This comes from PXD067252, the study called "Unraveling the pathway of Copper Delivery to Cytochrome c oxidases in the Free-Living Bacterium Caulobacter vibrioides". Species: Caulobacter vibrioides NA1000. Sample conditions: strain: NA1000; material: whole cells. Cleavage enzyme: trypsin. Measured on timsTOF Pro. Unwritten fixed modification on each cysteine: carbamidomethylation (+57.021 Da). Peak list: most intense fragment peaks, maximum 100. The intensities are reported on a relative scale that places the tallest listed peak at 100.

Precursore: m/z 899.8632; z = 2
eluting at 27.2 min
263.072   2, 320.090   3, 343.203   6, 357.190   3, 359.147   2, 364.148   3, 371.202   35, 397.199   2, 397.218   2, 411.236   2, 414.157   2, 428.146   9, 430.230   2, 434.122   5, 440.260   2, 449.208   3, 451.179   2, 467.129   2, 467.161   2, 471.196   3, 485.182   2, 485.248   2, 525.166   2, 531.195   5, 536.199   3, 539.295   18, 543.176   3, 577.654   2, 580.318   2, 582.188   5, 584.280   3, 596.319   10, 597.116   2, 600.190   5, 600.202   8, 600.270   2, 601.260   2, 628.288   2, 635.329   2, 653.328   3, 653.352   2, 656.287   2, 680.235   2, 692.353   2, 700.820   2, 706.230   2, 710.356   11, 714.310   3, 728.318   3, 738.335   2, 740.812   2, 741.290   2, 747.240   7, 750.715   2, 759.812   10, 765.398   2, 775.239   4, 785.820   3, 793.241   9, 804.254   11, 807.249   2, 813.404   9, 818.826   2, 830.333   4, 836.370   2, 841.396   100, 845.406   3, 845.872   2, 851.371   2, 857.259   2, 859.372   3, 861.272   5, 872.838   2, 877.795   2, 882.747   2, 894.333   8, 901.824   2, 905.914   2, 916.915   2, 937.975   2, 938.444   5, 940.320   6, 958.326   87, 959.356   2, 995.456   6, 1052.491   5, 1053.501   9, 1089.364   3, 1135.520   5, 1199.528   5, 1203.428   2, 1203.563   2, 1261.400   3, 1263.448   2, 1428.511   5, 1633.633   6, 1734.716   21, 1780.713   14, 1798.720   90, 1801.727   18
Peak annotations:
- y3 +M[Oxidation]DF, 428.146
- y4 +D, 543.176
- y5 +G, 600.202
- y6 +M[Oxidation], 747.240
- y7 +G, 804.254
- y8 +G, 861.272
- y9 +P, 958.326
- y10 +M, 1089.364
- y12 +GG, 1203.428
- y15 +PAG, 1428.511
- b5, 371.202
- b7 +PA, 539.295
- b8 +G, 596.319
- b9 +G, 653.328
- b10 +G, 710.356
- b11 +M, 841.396
- b12 +P, 938.444
- b13 +G, 995.456
- b14 +G, 1052.491
- b15 +M[Oxidation], 1199.528
- b15²⁺, 600.270
- b18²⁺ +GDM[Oxidation], 759.812
- b19 +D, 1633.633
- y3-CH4SO, 364.148
- y4-H2O, 525.166
- y5-CH4SO, 536.199
- y5-H2O, 582.188
- y9-CH4SO, 894.333
- y9-H2O, 940.320
- b9-H2O, 635.329
- b10-H2O, 692.353
- a11, 813.404
- parent, 1798.720
- internal-M[Oxidation]GD, 320.090
ID: KGGGAPAGGGMPGGM[Oxidation]GDM[Oxidation]DF
Conf.: 99%
Mods: oxidation on M15 and oxidation on M18; Formula: C72H111N21O27S3; Calculated monoisotopic mass: 1797.7120 Da; Share of listed intensity explained: 69%; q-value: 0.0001; Protein's organism: Caulobacter vibrioides